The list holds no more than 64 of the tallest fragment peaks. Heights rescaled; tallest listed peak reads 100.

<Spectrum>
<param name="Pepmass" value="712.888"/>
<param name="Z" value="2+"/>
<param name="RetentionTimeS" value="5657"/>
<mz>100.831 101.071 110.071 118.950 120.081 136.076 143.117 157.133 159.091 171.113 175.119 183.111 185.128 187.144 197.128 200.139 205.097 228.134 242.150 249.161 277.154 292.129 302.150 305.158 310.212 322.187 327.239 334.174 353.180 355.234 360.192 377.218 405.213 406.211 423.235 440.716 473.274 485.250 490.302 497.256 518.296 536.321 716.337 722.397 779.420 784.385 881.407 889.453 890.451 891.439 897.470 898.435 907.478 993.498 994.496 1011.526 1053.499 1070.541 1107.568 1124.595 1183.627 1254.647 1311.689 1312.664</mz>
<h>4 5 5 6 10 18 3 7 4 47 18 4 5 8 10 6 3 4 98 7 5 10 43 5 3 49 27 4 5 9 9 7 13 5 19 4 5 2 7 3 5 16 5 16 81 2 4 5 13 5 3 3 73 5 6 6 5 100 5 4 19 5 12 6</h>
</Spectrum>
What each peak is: {"175.119": "y1+ +R", "322.187": "y2+ +F", "423.235": "y3+ +T", "536.321": "y4+ +L", "722.397": "y5+ +W", "779.420": "y6+ +G", "907.478": "y7+ +Q", "1070.541": "y8+ +Y", "1183.627": "y9+ +L", "1311.689": "y11+ +GA", "171.113": "b2+ +LG", "242.150": "b3+ +A", "355.234": "b4+ +L", "518.296": "b5+ +Y", "889.453": "b8+ +QGW", "305.158": "y2-NH3+", "406.211": "y3-NH3+", "890.451": "y7-NH3+", "143.117": "a2+", "327.239": "a4+", "490.302": "a5+", "157.133": "int AL-CO", "185.128": "int AL", "249.161": "int LY-CO", "277.154": "int LY", "292.129": "int YQ", "405.213": "int LYQ", "485.250": "int QGWL", "101.071": "immonium Q", "120.081": "immonium F", "136.076": "immonium Y", "159.091": "immonium W"}
Match: LGALYQGWLTFR
Confidence in the match: 99%
Mods: none
Monoisotopic mass: 1423.7612 Da
Bond coverage: 11 of 11
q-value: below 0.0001

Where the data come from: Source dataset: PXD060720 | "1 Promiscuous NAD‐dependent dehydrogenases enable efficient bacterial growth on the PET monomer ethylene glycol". The sample under study is from Paracoccus denitrificans SD1. Sample conditions: material: cells. The peptides result from digestion with trypsin. Fragmentation: HCD; instrument: Orbitrap Exploris 480.